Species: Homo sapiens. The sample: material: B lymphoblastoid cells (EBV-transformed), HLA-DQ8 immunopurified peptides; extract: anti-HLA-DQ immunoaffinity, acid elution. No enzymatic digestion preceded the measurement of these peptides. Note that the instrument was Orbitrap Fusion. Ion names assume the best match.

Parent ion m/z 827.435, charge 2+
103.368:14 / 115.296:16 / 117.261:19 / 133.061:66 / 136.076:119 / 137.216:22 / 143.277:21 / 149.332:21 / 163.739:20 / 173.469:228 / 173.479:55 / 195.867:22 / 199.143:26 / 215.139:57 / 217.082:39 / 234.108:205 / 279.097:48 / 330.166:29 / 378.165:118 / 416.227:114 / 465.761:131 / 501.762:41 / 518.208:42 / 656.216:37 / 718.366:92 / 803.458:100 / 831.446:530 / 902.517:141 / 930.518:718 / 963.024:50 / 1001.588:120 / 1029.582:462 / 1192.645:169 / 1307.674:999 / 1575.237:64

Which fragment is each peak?
133.06  y1+
234.11  y2+
718.37  b7+
831.45  b8+
416.23  b8++
930.52  b9+
465.76  b9++
1029.58  b10+
1192.65  b11+
1307.67  b12+
217.08  y2-NH3+
330.17  y3-NH3+
902.52  a9+
1001.59  a10+
199.14  int VV
215.14  int IT
279.10  int YD
378.17  int VYD
136.08  immonium Y

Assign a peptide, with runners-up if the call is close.
YRGAQAAIVVYDITN
Match probability: 0.99

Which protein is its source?
Ras-related protein Rab-5A (RAB5A, P20339), residues 90 to 104; the same sequence is also encoded elsewhere (other genes: 2).

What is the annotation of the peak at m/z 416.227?
m/z: 416.227 | Ion: b8++ | Description: the first 8 residues (YRGAQAAI), charge 2+